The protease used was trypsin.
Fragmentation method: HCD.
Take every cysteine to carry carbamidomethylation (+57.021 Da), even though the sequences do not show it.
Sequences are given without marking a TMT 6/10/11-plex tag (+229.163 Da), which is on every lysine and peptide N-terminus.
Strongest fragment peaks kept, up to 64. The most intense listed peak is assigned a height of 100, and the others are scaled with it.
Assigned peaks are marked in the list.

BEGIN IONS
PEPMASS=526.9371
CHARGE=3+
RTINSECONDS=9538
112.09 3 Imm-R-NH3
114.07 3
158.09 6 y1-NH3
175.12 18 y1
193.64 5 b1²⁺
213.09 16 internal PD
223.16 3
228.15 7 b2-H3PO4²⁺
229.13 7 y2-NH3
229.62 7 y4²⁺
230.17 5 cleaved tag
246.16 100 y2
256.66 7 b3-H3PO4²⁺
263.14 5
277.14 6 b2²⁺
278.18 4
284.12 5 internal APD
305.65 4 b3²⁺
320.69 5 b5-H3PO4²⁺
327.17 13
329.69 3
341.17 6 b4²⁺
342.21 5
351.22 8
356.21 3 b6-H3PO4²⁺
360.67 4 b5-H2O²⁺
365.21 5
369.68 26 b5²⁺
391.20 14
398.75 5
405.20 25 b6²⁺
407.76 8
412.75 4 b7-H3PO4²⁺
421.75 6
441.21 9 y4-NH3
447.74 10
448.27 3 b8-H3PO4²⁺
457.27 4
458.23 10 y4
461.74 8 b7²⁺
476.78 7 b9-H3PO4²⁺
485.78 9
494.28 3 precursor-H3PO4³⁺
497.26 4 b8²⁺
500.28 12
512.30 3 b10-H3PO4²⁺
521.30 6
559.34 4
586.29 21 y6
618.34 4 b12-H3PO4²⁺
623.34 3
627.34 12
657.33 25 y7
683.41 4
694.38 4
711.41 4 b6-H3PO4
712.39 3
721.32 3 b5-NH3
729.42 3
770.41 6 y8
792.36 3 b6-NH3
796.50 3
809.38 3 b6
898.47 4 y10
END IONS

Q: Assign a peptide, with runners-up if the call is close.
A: RS[Phospho]GAGALAGAPDAR 0.99

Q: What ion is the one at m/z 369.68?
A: Peak at m/z 369.68, assigned b5²⁺: the first 5 residues (RSGAG), charge 2+.

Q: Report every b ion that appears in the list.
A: b1, b2, b3, b4, b5, b6, b7 and b8.

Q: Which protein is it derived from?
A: Nephrocystin 3-like N-terminal domain-containing protein (CHLRE_03g159350v5, A0A2K3DW96), residues 1301 to 1314.